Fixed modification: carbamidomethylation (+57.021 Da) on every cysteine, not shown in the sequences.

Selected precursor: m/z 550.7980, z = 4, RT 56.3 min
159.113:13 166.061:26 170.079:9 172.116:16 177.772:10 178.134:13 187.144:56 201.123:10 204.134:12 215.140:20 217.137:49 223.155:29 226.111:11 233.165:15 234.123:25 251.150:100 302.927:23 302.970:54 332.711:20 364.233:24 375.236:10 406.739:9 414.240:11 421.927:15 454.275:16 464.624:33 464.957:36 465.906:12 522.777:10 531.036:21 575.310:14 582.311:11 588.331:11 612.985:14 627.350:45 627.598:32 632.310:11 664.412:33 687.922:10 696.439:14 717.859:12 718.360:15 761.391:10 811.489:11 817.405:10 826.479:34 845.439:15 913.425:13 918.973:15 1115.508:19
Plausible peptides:
  LHIFSGAHGPEKDFPLHLGK, probability 90%
Error: +1.8 ppm
Bonds covered: 9 of 19
Source protein: Mediator of DNA damage checkpoint protein 1 (MDC1, Q14676)
Species: Homo sapiens
Order taken from the database: L1-H2, S5-D13, G19-K20
What each peak is:
159.113,y3^2+
204.134,y2
223.155,a2
251.150,b2
332.711,y6^2+
364.233,b3
454.275,y4
612.985,y17^3+
664.412,y6
811.489,y7
817.405,b15^2+
845.439,y16^2+
918.973,y17^2+

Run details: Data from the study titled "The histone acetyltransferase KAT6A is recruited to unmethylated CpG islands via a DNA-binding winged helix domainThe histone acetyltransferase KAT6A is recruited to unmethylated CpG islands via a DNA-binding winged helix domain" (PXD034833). Taxon: Homo sapiens. Sample details: strain: HEK293; material: cells; extract: FLAG immunoprecipitation. Digestion was done with trypsin. Fragment spectra were generated by HCD and measured on Q Exactive HF.